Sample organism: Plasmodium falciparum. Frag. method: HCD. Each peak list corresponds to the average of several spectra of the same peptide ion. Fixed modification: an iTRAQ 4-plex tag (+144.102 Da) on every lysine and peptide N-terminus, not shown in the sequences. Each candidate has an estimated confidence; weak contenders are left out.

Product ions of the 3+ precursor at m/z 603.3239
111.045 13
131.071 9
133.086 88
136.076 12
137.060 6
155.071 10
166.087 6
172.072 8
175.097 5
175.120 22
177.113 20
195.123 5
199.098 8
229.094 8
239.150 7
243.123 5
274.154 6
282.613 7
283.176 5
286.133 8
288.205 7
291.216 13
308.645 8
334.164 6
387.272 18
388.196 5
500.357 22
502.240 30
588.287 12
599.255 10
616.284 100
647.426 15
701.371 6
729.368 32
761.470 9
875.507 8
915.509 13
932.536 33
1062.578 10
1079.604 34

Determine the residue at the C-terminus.
R = arginine.

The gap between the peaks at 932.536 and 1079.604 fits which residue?
The spacing of 147.068 matches phenylalanine (F), whose residue mass is 147.068.

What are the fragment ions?
| m/z | ion |
|---|---|
| 175.120 | y1 +R |
| 288.205 | y2 +I |
| 387.272 | y3 +V |
| 500.357 | y4 +L |
| 647.426 | y5 +F |
| 761.470 | y6 +N |
| 875.507 | y7 +N |
| 932.536 | y8 +G |
| 1079.604 | y9 +F |
| 274.154 | b1 +E |
| 388.196 | b2 +N |
| 502.240 | b3 +N |
| 616.284 | b4 +N |
| 729.368 | b5 +I |
| 915.509 | y8-NH3 |
| 1062.578 | y9-NH3 |
| 599.255 | b4-NH3 |
| 588.287 | a4 |
| 701.371 | a5 |
| 172.072 | int. GN |
| 229.094 | int. NN |

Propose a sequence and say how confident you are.
ENNNIFGNNFLVIR
Confidence: almost certain

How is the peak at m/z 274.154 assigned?
What appears at m/z 274.154 is b1, namely the first residue (E), charge 1+.